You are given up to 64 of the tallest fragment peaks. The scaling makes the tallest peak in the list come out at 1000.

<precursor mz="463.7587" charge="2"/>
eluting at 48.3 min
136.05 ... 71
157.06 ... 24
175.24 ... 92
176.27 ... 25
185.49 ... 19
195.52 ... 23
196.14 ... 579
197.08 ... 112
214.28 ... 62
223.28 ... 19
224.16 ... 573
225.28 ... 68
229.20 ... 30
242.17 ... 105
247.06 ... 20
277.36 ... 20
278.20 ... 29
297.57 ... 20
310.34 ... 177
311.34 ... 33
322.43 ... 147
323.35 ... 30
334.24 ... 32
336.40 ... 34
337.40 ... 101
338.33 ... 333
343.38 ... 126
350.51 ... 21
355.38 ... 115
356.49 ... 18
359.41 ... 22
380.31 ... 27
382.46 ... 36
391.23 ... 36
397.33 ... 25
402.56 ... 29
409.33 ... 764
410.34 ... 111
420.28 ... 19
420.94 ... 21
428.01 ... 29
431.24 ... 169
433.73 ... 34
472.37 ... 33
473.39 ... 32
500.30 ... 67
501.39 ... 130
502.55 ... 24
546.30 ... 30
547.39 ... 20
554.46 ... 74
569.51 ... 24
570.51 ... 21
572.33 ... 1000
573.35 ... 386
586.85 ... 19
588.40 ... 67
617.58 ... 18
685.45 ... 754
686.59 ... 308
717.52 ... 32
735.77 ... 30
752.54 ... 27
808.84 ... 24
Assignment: QLIYSFR, 0.99
Modifications: none; Mass error: +0.7 ppm
Annotation: y4 at 572.33, y3 at 409.33, y5 at 685.45, b2-H2O at 224.16, y4 M+1 at 573.35, b3-NH3 at 338.33, y5 M+1 at 686.59, y2 at 322.43, b4-NH3 at 501.39, y5++ at 343.38, b3 at 355.38, y3 M+1 at 410.34, b2 at 242.17, b3-H2O at 337.40, y1 at 175.24, y4-H2O at 554.46, b4-H2O at 500.30, b5-NH3 at 588.40, a2 at 214.28, b6 at 752.54, b4-NH3 M+1 at 502.55, b3 M+1 at 356.49

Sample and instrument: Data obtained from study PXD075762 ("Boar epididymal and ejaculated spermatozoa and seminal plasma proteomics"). The sample comes from Sus scrofa domesticus. Sample details: strain: Pietrain; material: epididymal spermatozoa; health: mature fertile; fraction: gel band 15; extract: SDS extraction, SDS-PAGE in-gel tryptic digest. Proteins were cut into peptides with trypsin. Run on LTQ Orbitrap Velos, fragmented with CID. Expect fragment mass errors of up to 0.5 m/z.